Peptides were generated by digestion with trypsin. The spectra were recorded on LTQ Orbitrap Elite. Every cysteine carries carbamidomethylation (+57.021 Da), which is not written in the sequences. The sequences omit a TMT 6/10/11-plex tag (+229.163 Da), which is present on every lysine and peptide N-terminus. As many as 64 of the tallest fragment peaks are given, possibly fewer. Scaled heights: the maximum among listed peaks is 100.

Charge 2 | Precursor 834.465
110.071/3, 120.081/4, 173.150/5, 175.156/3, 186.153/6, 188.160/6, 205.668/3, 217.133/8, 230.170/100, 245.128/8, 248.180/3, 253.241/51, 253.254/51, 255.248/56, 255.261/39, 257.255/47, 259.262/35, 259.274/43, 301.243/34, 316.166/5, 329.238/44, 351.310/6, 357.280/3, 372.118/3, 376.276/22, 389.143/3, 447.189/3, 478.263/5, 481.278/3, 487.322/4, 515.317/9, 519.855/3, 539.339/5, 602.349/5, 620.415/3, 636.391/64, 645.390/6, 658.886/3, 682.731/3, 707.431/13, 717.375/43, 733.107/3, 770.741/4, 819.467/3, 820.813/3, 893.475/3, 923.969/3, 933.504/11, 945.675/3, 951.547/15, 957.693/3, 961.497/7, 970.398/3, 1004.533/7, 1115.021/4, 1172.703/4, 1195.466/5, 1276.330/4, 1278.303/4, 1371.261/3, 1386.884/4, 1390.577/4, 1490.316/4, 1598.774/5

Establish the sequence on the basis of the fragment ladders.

The precursor's neutral mass is 1666.915 Da, given m/z 834.465 and charge 2+.

y series, read from the C-terminus, beginning at water plus a proton (19.018):
y1 376.276: +357.258 = K(+229.16)
y2 539.339: +163.063 = Y
y3 636.391: +97.052 = P
y4 707.431: +71.040 = A
y6 951.547: +244.116 = perhaps F + P, or L/I + M (order unknown)
Taking the last y ion from MH+ leaves 716.38 = an unassigned stretch

In the b series, reading runs from the N-terminus and begins at a proton (1.007):
b1 329.238: +328.231 = V with the terminal +229.16
b2 515.317: +186.079 = W
b3 602.349: +87.032 = S
b4 717.375: +115.026 = D
b6 961.497: +244.122 = perhaps F + P, or L/I + M (order unknown)

These singly charged ions give only part of the sequence: VWSD{244.122}APYK.

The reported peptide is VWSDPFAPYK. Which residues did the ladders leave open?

PF weighs 244.121, for the gap of 244.122.
Peptide mass: 1666.912 Da (calculated).

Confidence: firm
Assignments: {"376.276": "y1", "539.339": "y2", "636.391": "y3", "707.431": "y4", "951.547": "y6", "329.238": "b1", "515.317": "b2", "602.349": "b3", "717.375": "b4", "961.497": "b6", "301.243": "a1", "487.322": "a2", "933.504": "a6", "316.166": "internal-PFA", "389.143": "internal-WSD", "447.189": "internal-SDPF", "120.081": "Imm-F", "230.170": "cleaved tag"}